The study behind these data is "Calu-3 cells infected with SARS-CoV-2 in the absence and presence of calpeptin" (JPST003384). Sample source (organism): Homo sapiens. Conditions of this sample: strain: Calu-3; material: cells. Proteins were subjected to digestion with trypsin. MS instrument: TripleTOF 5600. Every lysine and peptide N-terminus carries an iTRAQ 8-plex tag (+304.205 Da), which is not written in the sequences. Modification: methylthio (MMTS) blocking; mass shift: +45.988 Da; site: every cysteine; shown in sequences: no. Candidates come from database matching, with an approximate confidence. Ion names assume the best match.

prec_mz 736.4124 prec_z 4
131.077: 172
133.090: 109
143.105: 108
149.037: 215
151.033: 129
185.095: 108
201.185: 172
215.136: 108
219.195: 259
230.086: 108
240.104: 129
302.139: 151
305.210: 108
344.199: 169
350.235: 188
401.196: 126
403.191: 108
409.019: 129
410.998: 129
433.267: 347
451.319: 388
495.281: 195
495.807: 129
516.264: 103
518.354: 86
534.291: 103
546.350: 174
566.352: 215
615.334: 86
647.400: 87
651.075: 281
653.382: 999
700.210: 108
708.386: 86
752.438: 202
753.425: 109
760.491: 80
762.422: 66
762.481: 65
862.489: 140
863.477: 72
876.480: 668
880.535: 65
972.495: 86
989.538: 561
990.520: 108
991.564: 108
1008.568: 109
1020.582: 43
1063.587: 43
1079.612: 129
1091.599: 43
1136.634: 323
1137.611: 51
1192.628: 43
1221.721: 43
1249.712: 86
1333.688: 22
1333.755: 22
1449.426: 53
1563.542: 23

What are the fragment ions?
| m/z | ion |
|---|---|
| 451.319 | y1 |
| 566.352 | y2 |
| 653.382 | y3 |
| 752.438 | y4 |
| 1008.568 | y6 |
| 1079.612 | y7 |
| 433.267 | b1 |
| 546.350 | b2 |
| 647.400 | b3 |
| 762.422 | b4 |
| 876.480 | b5 |
| 989.538 | b6 |
| 1136.634 | b7 |
| 1249.712 | b8 |
| 862.489 | y5-H2O |
| 863.477 | y5-NH3 |
| 1333.755 | b9-NH3 |
| 518.354 | a2 |
| 1221.721 | a8 |

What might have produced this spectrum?
  QITDNIFLTTAEVIAQQVSDK - firm

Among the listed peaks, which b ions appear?
b1, b2, b3, b4, b5, b6, b7 and b8.

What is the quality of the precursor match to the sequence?
Theoretical m/z 736.4128; mass error -0.6 ppm.

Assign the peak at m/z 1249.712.
m/z 1249.712 is labelled b8, which refers to the first 8 residues (QITDNIFL), charge 1+.